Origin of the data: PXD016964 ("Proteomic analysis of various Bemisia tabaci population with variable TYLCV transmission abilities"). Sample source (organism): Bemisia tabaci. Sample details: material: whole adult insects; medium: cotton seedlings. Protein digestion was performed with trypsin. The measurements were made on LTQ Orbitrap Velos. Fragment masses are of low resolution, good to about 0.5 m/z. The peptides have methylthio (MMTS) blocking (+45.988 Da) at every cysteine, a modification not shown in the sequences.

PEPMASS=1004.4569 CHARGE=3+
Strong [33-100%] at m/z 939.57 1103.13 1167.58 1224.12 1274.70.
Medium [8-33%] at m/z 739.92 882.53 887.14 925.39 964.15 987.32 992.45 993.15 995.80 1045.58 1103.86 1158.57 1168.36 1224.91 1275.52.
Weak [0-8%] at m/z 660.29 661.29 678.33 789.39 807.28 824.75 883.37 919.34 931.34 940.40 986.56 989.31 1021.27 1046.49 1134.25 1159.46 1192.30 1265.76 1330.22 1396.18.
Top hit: GYDQTLEDVLNDAVFDEDHDEM(ox)VVVK 90%
PTMs: oxidation on M22 | Chemical formula: C129H195N31O50S | Monoisotopic mass: 3010.3390 Da | Precursor error: +3.3 ppm | Matched intensity: 66% | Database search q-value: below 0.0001 | Measured neutral mass: 3010.349 Da | Order taken from the database: G1-Y2, D3-Q4, A13-V14, F15-K26
Interpreted peaks:
- b6-H2O, 660.29
- b6, 678.33
- y12++, 739.92
- b7, 807.28
- y14++, 824.75
- y15++, 882.53
- y16++, 939.57
- y17++, 995.80
- b9, 1021.27
- y18++, 1045.58
- y19++, 1103.13
- y20-H2O++, 1158.57
- y20++, 1167.58
- y21++, 1224.12
- y22-H2O++, 1265.76
- y22++, 1274.70
- y24++, 1396.18